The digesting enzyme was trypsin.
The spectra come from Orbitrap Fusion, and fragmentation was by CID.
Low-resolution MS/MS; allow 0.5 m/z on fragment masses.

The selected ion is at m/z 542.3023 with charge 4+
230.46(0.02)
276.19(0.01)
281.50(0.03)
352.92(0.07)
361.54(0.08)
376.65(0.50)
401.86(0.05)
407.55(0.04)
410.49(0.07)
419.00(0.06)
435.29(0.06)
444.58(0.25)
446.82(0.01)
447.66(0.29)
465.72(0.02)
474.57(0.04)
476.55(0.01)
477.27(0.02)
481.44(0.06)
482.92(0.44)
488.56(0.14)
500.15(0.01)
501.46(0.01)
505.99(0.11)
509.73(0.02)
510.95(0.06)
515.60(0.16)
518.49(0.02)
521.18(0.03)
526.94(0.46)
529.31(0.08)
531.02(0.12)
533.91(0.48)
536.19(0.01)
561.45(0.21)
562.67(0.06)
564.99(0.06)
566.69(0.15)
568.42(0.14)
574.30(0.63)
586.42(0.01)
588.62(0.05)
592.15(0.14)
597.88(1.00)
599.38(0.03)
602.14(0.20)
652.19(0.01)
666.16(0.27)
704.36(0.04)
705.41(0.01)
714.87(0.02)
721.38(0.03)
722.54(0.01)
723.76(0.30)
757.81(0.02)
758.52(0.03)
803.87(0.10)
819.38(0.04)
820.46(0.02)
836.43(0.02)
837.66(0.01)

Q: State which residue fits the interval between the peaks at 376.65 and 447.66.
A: The gap equals 71.01 and corresponds to alanine (A), which has a residue mass of 71.04.

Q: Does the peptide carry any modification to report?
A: Yes. Modification(s): a TMT 6/10/11-plex tag on the N-terminus, carbamidomethylation on C12 and a TMT 6/10/11-plex tag on K15.

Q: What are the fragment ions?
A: 281.50 y3²⁺, 361.54 y4²⁺, 376.65 y1, 419.00 y5²⁺, 444.58 b10³⁺, 447.66 y2, 482.92 b11³⁺ or y6²⁺, 518.49 y7²⁺, 531.02 b7²⁺, 561.45 y3, 566.69 b8²⁺, 574.30 b13³⁺, 597.88 b14³⁺, 602.14 b9²⁺, 666.16 b10²⁺, 723.76 b11²⁺, 803.87 b12²⁺

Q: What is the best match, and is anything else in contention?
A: [TMT6plex]-IRPEVHVAAQDC[Carbamidomethyl]NAK[TMT6plex] (prob. 0.99)

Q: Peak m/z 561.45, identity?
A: The ion y3 gives the peak at m/z 561.45; it corresponds to the last 3 residues (NAK), charge 1+.